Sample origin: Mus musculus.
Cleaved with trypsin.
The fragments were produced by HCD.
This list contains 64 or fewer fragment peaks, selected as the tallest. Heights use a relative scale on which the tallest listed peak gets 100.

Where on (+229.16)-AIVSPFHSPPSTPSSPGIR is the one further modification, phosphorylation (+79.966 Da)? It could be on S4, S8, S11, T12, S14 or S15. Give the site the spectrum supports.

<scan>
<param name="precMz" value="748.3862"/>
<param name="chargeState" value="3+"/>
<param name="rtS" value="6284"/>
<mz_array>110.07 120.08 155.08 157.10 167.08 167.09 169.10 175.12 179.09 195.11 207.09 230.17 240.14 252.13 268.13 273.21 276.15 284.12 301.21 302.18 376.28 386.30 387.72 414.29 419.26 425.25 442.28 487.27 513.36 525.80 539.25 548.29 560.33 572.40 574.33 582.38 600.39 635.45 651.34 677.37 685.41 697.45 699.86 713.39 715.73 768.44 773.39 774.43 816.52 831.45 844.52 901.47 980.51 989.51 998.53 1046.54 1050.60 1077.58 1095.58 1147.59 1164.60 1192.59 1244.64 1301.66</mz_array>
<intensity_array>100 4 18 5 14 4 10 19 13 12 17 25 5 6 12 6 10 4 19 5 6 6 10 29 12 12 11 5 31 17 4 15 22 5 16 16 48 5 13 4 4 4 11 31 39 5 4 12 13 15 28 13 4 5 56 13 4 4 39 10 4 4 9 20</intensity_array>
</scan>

ion(s): y11²⁺ at 548.29, y10 at 998.53 and y11 at 1095.58 | fits: S8 | does not fit: S11. S8 accounts for b4 at 600.39, b5 at 697.45 and b6 at 844.52, which S4 cannot do. S8, not T12, is consistent with y11²⁺ at 548.29, y10 at 998.53 and y11 at 1095.58. S8 is the site: (+229.16)-AIVSPFHS(+79.97)PPSTPSSPGIR.

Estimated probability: 0.99
Fragment annotation:
175.12,y1
442.28,y4
713.39,y7
901.47,y9
998.53,y10
1095.58,y11
548.29,y11²⁺
301.21,b1
414.29,b2
513.36,b3
600.39,b4
697.45,b5
844.52,b6
425.25,y4-NH3
980.51,y10-H2O
1164.60,y12-H3PO4
1301.66,y13-H3PO4
651.34,y13-H3PO4²⁺
773.39,y15-H3PO4²⁺
582.38,b4-H2O
1050.60,b8-H3PO4
525.80,b8-H3PO4²⁺
574.33,b9-H3PO4²⁺
273.21,a1
386.30,a2
572.40,a4
816.52,a6
715.73,parent-H3PO4³⁺
155.08,int(PG)
195.11,int(PP)
110.07,immonium H
120.08,immonium F
230.17,cleaved tag